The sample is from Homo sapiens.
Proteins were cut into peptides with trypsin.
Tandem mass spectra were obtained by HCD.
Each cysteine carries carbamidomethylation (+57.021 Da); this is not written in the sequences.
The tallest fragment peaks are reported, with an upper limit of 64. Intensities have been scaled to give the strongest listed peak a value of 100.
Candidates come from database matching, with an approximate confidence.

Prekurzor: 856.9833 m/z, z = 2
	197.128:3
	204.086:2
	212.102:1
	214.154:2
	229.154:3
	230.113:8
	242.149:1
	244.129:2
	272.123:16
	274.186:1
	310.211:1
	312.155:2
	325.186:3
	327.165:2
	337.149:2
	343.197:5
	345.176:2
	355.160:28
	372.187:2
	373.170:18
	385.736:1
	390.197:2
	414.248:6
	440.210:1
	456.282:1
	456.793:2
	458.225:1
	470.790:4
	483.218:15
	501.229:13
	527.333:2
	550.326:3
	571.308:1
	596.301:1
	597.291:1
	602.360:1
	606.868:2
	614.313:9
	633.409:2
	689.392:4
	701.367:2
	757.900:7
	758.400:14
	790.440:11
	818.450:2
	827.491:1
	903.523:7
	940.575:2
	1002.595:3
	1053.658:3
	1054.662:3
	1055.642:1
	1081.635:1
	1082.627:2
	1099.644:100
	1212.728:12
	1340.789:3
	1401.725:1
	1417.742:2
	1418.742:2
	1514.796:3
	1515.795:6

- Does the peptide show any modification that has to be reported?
  Yes - carbamylation on the N-terminus.

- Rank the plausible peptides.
  [+43.0058]-DLTQLPVITSNTIVR
Match confidence: 99%

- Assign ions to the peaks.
  internal PV (197.128); internal TQ-H2O (212.102); internal QL-CO (214.154); internal TQ (230.113); internal QL (242.149); a2 (244.129); b2 (272.123); y2 (274.186); internal LPV (310.211); internal LTQ-H2O (325.186); internal LTQ (343.197); a3 (345.176); b3-H2O (355.160); b3 (373.170); internal LTQL (456.282); b4-H2O (483.218); b4 (501.229); y10^2 (550.326); b5-H2O (596.301); b5-NH3 (597.291); y5 (602.360); y11^2 (606.868); b5 (614.313); y6 (689.392); y7 (790.440); y8 (903.523); y9 (1002.595); y10-H2O (1081.635); y10-NH3 (1082.627); y10 (1099.644); y11 (1212.728); y12 (1340.789)

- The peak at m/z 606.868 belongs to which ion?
  The peak at m/z 606.868 belongs to y11^2, i.e. the last 11 residues (LPVITSNTIVR), charge 2+.

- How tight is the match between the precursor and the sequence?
  Error in ppm: +3.0 (calculated m/z 856.9807).